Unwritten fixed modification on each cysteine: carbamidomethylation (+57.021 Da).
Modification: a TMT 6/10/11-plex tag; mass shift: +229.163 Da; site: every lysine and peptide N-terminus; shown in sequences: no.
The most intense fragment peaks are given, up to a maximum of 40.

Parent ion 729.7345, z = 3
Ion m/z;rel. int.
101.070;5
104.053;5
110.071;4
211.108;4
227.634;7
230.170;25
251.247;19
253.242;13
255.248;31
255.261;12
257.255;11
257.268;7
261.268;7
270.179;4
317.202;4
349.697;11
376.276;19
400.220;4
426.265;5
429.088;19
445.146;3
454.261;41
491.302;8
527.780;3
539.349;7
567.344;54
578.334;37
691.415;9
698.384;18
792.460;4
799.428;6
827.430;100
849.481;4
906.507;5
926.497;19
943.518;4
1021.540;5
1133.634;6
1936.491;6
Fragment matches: y1+ (376.276), y2+ (491.302), y3+ (578.334), y4+ (691.415), y5+ (792.460), y6+ (849.481), y7+ (906.507), y9+ (1133.634), b1+ (317.202), b2+ (454.261), b2++ (227.634), b3+ (567.344), b4+ (698.384), b4++ (349.697), b5+ (827.430), b6+ (926.497), b7++ (527.780), a2+ (426.265), a3+ (539.349), a5+ (799.428), Q immonium (101.070), M immonium (104.053), H immonium (110.071), cleaved tag (230.170)
Top candidate: SHLMEVQLNGGTISDK
Match confidence: 99%
Mods: only the fixed ones | Formula: C88[13C]8H161N23[15N]2O30S | Calculated monoisotopic mass: 2186.1771 Da | Precursor mass error: +2.1 ppm | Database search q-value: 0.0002 | Order not shown by the fragments: L8-N9

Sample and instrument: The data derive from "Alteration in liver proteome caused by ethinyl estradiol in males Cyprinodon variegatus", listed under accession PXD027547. The sample material stems from Cyprinodon variegatus. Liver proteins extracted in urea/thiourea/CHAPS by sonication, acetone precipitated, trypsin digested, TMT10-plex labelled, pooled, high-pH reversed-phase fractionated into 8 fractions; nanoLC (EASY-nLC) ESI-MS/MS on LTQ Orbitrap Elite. Sample conditions: run type: fraction series; material: liver; sex: male; TMT mix: 5 ethinyl estradiol 100 ng/L pools and 5 solvent control (DMSO) pools; time: 7 days exposure. Proteins were digested with trypsin. The instrument was LTQ Orbitrap Elite.